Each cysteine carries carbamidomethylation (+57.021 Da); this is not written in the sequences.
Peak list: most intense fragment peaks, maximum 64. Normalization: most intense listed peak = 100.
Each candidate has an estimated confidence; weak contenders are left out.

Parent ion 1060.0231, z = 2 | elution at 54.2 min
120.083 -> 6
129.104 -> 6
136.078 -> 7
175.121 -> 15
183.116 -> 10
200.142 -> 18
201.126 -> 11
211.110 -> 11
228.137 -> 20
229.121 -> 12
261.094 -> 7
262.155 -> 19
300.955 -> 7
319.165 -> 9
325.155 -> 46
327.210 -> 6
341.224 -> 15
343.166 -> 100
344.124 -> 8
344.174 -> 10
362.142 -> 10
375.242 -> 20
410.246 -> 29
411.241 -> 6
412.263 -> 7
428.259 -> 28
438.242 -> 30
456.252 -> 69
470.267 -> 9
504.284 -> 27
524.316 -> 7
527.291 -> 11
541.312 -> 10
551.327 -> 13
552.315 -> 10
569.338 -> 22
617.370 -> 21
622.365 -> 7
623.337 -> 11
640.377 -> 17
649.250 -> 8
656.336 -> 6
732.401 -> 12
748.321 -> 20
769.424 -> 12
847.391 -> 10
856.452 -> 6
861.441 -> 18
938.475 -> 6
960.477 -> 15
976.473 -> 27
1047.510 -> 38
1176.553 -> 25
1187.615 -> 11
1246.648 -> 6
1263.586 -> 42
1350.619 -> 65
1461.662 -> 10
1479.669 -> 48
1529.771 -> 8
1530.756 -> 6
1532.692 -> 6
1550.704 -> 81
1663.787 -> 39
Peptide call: EVNILAESSEADEDIELSR
Reliability: high, 99%
Other contenders: none in contention
PTMs: none; Molecular formula: C87H143N23O38; Monoisotopic mass: 2117.9964 Da; Explained intensity: 79%; Cleavages seen: 17 of 18; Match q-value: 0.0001; From protein: ATP synthase epsilon chain (atpC, A0A1D2LG01); Residues: 75-93; Protein's organism: Brochothrix thermosphacta; Stretches of unproven order: E1-V2
Interpreted peaks:
175.121 y1
262.155 y2
375.242 y3
504.284 y4
617.370 y5
732.401 y6
861.441 y7
976.473 y8
1047.510 y9
1176.553 y10
1263.586 y11
1350.619 y12
1479.669 y13
1550.704 y14
1663.787 y15
229.121 b2
343.166 b3
456.252 b4
569.338 b5
640.377 b6
769.424 b7
856.452 b8
1461.662 y13-H2O
1532.692 y14-H2O
211.110 b2-H2O
325.155 b3-H2O
438.242 b4-H2O
551.327 b5-H2O
552.315 b5-NH3
622.365 b6-H2O
201.126 a2
428.259 a4
200.142 int(NI-CO)
228.137 int(NI)
327.210 int(VNI)
341.224 int(NIL)
412.263 int(NILA)
Likely interfering peptide: METVENNINILVVDDEDR (2+), giving b2 261.094, b3 362.142, y5 649.250, y6 748.321, y7 847.391, y8 960.477, y10 1187.615

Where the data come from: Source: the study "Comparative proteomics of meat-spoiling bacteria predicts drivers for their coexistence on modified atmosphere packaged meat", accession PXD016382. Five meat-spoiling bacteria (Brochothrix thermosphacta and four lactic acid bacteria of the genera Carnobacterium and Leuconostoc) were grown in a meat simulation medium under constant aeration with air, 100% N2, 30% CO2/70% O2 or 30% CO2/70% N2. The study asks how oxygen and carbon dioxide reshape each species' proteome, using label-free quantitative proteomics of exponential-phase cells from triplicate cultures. The sample: material: bacterial cells; medium: meat simulation medium; time: exponential growth phase. Proteolytic enzyme: trypsin. Measured on Q Exactive HF-X (HCD).